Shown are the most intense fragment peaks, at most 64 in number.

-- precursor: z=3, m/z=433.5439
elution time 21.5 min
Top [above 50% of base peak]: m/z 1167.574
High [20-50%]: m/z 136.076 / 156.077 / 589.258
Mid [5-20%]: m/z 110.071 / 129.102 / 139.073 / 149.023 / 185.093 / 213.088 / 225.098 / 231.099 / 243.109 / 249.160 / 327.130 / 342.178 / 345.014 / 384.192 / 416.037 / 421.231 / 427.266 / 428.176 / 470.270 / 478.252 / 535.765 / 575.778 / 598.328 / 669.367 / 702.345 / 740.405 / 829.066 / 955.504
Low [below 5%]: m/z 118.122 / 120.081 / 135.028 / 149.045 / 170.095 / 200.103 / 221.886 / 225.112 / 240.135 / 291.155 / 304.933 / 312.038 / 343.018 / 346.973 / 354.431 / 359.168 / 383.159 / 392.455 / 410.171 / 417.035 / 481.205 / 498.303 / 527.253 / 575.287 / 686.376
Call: MPDNTAAQKVSH
Reliability: 0.99
Elemental formula: C53H87N17O19S
Mass error: +1.1 ppm
Intensity explained: 58%
From protein: Myosin-9 (MYH9, P35579)
Organism: Homo sapiens
Order taken from the database: none
Peak labels:
1167.574 y11
156.077 y1
243.109 y2
740.405 y7
669.367 y6
110.071 imm(H)
327.130 int(PDN)
535.765 y10(2+)
342.178 y3
185.093 int(PD-CO)
213.088 int(PD)
225.098 y2-H2O
575.778 y11-NH3(2+)
428.176 int(PDNT)
470.270 y4
955.504 y9
478.252 y9(2+)
427.266 int(AQKV)
598.328 y5
421.231 y8(2+)
527.253 y10-NH3(2+)
575.287 y11-H2O(2+)
291.155 y5-NH3(2+)
200.103 int(AQ)

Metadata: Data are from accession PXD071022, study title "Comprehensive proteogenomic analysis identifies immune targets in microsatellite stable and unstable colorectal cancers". Species: Homo sapiens. No enzymatic digestion preceded the measurement of these peptides. Which instrument? Orbitrap Ascend.